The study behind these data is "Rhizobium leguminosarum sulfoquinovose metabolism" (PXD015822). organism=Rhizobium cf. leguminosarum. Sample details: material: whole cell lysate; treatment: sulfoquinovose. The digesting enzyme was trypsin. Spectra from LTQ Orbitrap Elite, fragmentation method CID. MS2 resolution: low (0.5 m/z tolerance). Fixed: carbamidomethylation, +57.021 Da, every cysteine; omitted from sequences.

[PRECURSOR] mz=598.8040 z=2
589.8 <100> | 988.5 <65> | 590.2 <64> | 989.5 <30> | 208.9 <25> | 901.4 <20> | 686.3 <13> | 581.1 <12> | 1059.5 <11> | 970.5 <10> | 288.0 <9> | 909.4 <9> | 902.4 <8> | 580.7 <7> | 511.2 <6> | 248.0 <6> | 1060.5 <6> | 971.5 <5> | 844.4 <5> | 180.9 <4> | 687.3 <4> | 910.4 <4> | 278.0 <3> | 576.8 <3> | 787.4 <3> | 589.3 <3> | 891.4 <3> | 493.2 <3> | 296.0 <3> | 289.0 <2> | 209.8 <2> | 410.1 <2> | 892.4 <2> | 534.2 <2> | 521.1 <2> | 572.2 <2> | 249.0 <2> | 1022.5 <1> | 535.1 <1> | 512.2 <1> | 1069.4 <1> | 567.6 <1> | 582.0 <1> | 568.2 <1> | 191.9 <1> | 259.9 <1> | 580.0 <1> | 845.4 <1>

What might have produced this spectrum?
1. HASGGTPTAELR | 0.99

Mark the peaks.
589.8 precursor-H2O^2
988.5 y10
989.5 y10 13C
208.9 b2
901.4 y9
686.3 y6
1059.5 y11
970.5 y10-H2O
288.0 y2
909.4 b10
902.4 y9 13C
511.2 b6
1060.5 y11 13C
844.4 y8
687.3 y6 13C
910.4 b10 13C
278.0 b3-H2O
787.4 y7
589.3 y5
891.4 b10-H2O
493.2 b6-H2O
296.0 b3
892.4 b10-H2O 13C
512.2 b6 13C
845.4 y8 13C

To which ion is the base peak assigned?
You are looking at precursor-H2O^2 at m/z 589.8, which corresponds to the whole peptide after loss of water.

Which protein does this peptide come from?
Succinate dehydrogenase flavoprotein subunit (A4U53_12345, A0A179C0Y6, Rhizobium leguminosarum), residues 462 to 473; it is shared, with other genes numbering 18.

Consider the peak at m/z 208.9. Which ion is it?
The identity of the m/z 208.9 peak is b2: the first 2 residues (HA), charge 1+.